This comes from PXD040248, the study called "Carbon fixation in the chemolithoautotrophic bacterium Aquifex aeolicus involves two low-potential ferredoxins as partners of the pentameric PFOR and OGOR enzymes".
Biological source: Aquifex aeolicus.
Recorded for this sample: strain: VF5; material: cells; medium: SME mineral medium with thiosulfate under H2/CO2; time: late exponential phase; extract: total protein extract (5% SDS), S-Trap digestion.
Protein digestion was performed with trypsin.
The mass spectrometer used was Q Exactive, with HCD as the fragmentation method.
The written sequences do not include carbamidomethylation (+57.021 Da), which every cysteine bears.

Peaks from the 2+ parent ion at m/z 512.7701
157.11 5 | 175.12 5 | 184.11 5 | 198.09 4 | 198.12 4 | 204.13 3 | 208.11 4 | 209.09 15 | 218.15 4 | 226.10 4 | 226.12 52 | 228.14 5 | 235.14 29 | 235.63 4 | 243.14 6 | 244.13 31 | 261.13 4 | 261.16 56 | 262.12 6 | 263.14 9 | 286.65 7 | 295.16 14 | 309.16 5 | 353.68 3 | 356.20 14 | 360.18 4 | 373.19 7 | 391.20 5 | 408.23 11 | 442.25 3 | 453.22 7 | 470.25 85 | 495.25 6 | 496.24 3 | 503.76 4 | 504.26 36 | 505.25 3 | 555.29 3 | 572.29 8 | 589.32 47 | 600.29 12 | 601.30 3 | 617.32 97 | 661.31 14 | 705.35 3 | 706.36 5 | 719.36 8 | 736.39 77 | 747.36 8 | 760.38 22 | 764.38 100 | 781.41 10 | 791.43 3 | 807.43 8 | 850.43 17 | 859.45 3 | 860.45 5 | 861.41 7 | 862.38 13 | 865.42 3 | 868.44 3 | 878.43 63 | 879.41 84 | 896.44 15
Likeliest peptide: RAQNFFNK (firm, 99%)
PTMs: none
Elemental formula: C46H69N15O12
Mass error: +0.6 ppm
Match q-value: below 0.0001
Taxon: Aquifex aeolicus
Order taken from the database: none
Labelled peaks:
m/z 764.38: b_6
m/z 617.32: b_5
m/z 470.25: b_4
m/z 736.39: a_6
m/z 878.43: b_7
m/z 261.16: y_2
m/z 589.32: a_5
m/z 504.26: precursor-NH3++
m/z 244.13: y_2-NH3
m/z 850.43: a_7
m/z 356.20: b_3
m/z 600.29: b_5-NH3
m/z 408.23: y_3
m/z 747.36: b_6-NH3
m/z 453.22: b_4-NH3
m/z 861.41: b_7-NH3
m/z 262.12: internal-NF
m/z 243.14: y_2-H2O
m/z 309.16: b_5++
m/z 228.14: b_2
m/z 391.20: y_3-NH3
m/z 235.63: b_4++
m/z 503.76: precursor-H2O++
m/z 555.29: y_4
m/z 868.44: y_7